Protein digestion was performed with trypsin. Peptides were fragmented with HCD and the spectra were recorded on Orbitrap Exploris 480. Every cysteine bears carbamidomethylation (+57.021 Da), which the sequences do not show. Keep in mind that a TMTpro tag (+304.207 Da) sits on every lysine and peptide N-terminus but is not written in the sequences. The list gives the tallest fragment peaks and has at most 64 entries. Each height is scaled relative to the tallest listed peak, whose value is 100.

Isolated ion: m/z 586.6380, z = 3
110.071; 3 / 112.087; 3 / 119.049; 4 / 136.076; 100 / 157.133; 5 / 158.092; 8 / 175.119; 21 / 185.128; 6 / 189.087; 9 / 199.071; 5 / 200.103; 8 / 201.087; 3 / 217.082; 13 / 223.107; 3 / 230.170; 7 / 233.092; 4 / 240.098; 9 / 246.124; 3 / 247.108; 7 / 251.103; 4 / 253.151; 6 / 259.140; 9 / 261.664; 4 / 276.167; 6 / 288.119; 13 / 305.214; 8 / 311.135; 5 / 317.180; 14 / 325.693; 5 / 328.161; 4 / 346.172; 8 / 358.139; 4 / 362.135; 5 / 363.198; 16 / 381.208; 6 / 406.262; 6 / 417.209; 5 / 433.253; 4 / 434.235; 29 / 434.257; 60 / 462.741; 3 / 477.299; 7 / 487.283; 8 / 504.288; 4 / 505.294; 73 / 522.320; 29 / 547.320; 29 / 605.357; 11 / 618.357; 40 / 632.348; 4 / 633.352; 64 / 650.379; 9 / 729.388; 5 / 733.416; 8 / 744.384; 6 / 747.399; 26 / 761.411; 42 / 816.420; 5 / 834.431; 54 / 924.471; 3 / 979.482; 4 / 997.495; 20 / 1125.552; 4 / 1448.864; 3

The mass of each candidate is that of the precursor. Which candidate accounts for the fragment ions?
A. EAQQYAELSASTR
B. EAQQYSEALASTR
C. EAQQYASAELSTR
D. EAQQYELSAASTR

Answer: B, EAQQYSEALASTR. Matched b and y ions by option: 12 for A, 15 for B, 11 for C and 12 for D.

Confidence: 0.99
Fragment ions:
Imm-Y: 136.076
b2: 505.294
b3: 633.352
b1: 434.257
y8: 834.431
b4: 761.411
y6: 618.357
y5: 547.320
y4: 434.235
y7: 747.399
y1: 175.119
y9: 997.495
y3: 363.198
internal-SE: 217.082
internal-SEA: 288.119
a3: 605.357
internal-ST: 189.087
y2-17: 259.140
a4: 733.416
internal-AQ: 200.103
b2-18: 487.283
cleaved tag: 305.214
y1-17: 158.092
y3-17: 346.172
a2: 477.299
b4-17: 744.384
a1: 406.262
internal-AL: 185.128
y2: 276.167
y8-18: 816.420
internal-SE-18: 199.071
y4-17: 417.209
y7-18: 729.388
internal-AL-28: 157.133
internal-YS: 251.103
y10: 1125.552
internal-YS-18: 233.092
internal-AQQ: 328.161
y9-18: 979.482
internal-EA: 201.087
internal-YS-28: 223.107
Imm-R-17: 112.087
b5: 924.471